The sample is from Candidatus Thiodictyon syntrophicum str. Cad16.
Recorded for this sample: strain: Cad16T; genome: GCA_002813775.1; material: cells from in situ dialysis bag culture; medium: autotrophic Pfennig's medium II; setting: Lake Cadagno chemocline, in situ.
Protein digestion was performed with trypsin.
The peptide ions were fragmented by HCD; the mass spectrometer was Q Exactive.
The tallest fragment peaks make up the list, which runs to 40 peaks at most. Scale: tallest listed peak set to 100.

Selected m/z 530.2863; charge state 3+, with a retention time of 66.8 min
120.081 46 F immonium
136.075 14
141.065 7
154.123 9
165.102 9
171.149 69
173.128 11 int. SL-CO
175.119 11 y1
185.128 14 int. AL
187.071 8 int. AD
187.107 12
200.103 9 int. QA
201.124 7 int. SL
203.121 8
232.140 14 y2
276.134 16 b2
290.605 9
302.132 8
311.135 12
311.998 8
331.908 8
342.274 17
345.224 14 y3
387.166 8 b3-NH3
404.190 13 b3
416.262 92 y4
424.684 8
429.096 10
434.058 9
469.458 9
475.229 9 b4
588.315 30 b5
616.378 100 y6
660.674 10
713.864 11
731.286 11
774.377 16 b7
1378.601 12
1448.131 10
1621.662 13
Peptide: FQQALADAQSLALGR [0.99]
Modified residues: none
Chemical formula: C69H113N21O22
Source protein: Chaperone protein ClpB (clpB, A0A2K8U632)
Precursor neutral mass: 1587.837 Da